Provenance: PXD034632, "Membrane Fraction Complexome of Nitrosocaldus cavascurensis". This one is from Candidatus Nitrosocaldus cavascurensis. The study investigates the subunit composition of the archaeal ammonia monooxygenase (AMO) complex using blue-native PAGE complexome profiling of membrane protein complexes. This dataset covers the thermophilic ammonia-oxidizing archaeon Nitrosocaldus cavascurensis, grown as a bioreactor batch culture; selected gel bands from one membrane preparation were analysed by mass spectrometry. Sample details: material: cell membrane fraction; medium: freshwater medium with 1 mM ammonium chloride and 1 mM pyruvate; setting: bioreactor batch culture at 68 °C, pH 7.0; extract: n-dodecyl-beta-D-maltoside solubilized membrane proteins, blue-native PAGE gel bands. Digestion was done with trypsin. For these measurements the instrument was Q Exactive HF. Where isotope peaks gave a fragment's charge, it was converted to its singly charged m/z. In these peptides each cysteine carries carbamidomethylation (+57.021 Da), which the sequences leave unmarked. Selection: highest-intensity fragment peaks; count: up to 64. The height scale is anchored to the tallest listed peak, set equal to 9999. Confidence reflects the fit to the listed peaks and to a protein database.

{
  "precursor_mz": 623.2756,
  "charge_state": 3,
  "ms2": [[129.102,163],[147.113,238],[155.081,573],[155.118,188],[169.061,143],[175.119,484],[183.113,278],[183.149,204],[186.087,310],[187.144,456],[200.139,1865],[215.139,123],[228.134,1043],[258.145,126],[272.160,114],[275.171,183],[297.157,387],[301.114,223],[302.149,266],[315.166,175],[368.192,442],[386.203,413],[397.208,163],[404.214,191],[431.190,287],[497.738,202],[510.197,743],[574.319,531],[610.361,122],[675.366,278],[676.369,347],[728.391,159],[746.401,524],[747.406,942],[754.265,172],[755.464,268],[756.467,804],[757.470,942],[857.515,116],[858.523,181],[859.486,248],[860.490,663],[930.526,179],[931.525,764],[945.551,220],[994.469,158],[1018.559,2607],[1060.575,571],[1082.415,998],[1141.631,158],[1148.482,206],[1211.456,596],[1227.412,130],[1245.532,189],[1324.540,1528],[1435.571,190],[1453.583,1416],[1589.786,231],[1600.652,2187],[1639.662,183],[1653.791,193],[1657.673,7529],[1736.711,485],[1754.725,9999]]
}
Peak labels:
155.081,int. PG
175.119,y1
183.149,a2
302.149,int. PGF
431.190,int. PGFE
510.197,y4
754.265,y6
1082.415,y9
1211.456,y10
1324.540,y11
1435.571,y12-H2O
1453.583,y12
1600.652,y13
1639.662,y14-H2O
1657.673,y14
1736.711,y15-H2O
1754.725,y15
Suggested sequence: IPGFELEGRDEDGM[+31.9898]DR
Certainty: fairly confident, 85%
Modifications: dioxidation on M14
Mass error: -0.2 ppm
Matched intensity: 59%
Bond coverage: 10 of 15
Protein: NADH-quinone oxidoreductase subunit D (nuoD, A0A2K5AP99)
Location: 17-32
Order taken from the database: G8-D10, E11-D12, G13-D15